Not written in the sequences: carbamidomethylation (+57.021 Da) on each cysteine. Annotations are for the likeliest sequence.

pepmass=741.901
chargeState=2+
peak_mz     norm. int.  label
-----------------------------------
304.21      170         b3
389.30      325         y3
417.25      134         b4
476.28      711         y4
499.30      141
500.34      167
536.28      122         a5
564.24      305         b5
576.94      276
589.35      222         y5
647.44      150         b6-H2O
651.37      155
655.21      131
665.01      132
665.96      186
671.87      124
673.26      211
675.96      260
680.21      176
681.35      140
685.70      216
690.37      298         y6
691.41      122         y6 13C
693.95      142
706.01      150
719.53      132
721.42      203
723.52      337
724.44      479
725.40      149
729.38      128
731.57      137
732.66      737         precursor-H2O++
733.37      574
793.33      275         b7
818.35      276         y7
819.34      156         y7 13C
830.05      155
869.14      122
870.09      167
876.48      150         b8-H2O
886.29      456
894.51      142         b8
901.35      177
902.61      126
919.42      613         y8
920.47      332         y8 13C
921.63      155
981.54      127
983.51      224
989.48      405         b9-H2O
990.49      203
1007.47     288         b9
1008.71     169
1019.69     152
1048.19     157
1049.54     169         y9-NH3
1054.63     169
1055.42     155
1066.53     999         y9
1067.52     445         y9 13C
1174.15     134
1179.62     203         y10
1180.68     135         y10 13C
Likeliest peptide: VGFIFTQTISQNK
Conf.: almost certain, 99%
Molecular formula: C68H107N17O20
Monoisotopic mass: 1481.7878 Da
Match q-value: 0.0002
Protein match: MPN domain-containing protein (KP509_38G000800, A0A8T2Q1B5)
Species: Ceratopteris richardii
Residues the ladder does not order: V1-F3, Q11-K13

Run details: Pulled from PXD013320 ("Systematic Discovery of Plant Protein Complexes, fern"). The sample under study is from Ceratopteris richardii. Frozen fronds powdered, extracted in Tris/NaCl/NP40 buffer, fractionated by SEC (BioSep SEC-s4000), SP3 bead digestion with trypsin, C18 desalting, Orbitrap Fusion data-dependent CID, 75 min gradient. Sample details: run type: fraction series; material: frond extract; extract: native extract, size exclusion chromatography. Digestion enzyme: trypsin. The data come from Orbitrap Fusion. Fragment masses are of low resolution, good to about 0.5 m/z.